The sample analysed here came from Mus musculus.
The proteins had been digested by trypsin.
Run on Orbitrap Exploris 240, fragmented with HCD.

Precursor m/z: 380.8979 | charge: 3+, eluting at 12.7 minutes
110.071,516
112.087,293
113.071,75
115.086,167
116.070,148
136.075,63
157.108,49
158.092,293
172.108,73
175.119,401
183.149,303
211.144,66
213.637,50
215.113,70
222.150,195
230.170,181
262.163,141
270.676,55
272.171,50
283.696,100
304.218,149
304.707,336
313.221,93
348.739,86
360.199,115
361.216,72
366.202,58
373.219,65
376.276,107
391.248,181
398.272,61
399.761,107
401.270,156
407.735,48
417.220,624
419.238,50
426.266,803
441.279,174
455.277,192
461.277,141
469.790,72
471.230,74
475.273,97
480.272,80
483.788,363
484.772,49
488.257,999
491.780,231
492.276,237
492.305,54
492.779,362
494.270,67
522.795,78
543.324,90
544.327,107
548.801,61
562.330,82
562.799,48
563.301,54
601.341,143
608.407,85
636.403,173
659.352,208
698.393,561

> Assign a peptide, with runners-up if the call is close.
(+229.16)-GRPIAGQGR (confidence 99%)

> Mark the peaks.
488.26 is y5; 426.27 is b2-NH3; 417.22 is y4; 698.39 is y7; 175.12 is y1; 483.79 is b8++; 183.15 is internal PI-CO; 112.09 is immonium R-NH3; 158.09 is y1-NH3; 222.15 is b2++; 455.28 is b7++; 230.17 is intact tag; 391.25 is b6++; 636.40 is b4-NH3; 601.34 is y6; 262.16 is b3-NH3++; 360.20 is y3; 475.27 is b8-NH3++; 471.23 is y5-NH3; 215.11 is y2-NH3; 211.14 is internal PI; 270.68 is b3++; 213.64 is b2-NH3++; 419.24 is y8-NH3++; 157.11 is y1-H2O

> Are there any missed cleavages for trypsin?
None were missed.

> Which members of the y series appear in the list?
y1, y3, y4, y5, y6 and y7.

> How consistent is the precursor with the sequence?
Error in ppm: -0.7 (calculated m/z 380.8982).

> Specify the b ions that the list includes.
b2, b3, b6, b7 and b8.